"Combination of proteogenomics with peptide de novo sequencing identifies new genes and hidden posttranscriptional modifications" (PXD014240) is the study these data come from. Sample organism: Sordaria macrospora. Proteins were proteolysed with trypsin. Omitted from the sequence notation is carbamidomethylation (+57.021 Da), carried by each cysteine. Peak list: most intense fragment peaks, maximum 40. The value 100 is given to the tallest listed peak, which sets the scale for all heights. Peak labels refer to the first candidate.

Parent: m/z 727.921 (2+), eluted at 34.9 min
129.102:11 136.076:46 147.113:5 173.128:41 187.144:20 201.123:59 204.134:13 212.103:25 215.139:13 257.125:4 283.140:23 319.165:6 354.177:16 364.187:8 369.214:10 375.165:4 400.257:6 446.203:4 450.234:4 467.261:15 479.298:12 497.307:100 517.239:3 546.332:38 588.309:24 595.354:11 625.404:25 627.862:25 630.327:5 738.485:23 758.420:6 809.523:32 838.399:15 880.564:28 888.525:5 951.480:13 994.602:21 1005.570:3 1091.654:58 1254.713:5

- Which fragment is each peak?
  y1 +K at 147.113, y2 +G at 204.134, y4 +PV at 400.257, y5 +P at 497.307, y6 +K at 625.404, y7 +L at 738.485, y8 +A at 809.523, y9 +A at 880.564, y10 +N at 994.602, y11 +P at 1091.654, y11²⁺ at 546.332, y12 +Y at 1254.713, y12²⁺ at 627.862, b2 +TV at 201.123, b3 +Y at 364.187, y1-H2O at 129.102, a2 at 173.128, int(PN) at 212.103, int(NAA) at 257.125, int(PNA) at 283.140, int(PNAA) at 354.177, int(YPN) at 375.165, int(YPNA) at 446.203, int(PNAAL) at 467.261, int(PNAALK) at 595.354, imm Y at 136.076

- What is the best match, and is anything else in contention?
  TVYPNAALKPPVGK (99%)

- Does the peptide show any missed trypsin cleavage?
  None were missed.

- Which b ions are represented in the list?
  b2 and b3.